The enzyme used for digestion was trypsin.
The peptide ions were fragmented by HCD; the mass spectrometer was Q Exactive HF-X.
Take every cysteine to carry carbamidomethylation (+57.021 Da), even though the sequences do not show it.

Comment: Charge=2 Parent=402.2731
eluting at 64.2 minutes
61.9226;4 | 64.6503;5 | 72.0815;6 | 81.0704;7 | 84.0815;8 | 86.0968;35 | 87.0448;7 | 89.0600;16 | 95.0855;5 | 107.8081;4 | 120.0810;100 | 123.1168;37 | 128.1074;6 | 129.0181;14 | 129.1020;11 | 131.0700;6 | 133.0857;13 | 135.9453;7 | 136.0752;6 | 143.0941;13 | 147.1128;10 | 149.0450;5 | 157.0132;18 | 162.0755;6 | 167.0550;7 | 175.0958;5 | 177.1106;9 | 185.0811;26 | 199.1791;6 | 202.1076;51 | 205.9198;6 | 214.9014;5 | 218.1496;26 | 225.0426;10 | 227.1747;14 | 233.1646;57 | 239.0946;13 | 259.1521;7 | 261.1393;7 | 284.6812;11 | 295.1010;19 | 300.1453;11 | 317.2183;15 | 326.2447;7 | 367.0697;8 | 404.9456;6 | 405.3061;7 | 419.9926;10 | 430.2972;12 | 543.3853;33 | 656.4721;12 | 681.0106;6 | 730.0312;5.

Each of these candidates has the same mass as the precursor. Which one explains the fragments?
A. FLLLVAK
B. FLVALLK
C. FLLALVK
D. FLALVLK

(A)
Matched b and y ion counts: 6 for A, 3 for B, 4 for C and 3 for D.

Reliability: firm, 99%
Peak labels:
72.0815 → immonium V
84.0815 → immonium K-NH3
86.0968 → immonium L/I
120.0810 → immonium F
129.1020 → y1-H2O
147.1128 → y1
199.1791 → internal LL-CO
218.1496 → y2
227.1747 → internal LL
233.1646 → a2
317.2183 → y3
326.2447 → internal LLV
430.2972 → y4
543.3853 → y5
656.4721 → y6